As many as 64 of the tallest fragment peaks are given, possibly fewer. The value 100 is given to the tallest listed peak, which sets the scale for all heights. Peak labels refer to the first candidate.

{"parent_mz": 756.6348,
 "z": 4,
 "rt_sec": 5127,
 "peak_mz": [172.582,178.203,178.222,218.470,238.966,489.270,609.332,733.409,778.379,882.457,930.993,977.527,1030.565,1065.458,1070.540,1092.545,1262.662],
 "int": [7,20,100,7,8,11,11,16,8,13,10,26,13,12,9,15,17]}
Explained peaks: y7 733.41, y9 977.53, y9++ 489.27, y10 1092.55, y12 1262.66, b10 1065.46
Shortlist:
1. VC(cam)GDSDKGFVVINQK(gg)GIDPFSLDALSK (50%)
2. VC(cam)GDSDK(gg)GFVVINQKGIDPFSLDALSK (5%)
3. other (45%)

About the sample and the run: The sample is from Homo sapiens. Experimental condition: strain: HEK293T; material: cells; genotype: mysterin ATPase mutant (K2426A/K2775A) overexpression; extract: K-ε-GG ubiquitin remnant peptide enrichment. The peptides come from proteins digested with trypsin. The measurements used Orbitrap Fusion Lumos as the mass spectrometer and HCD for fragmentation.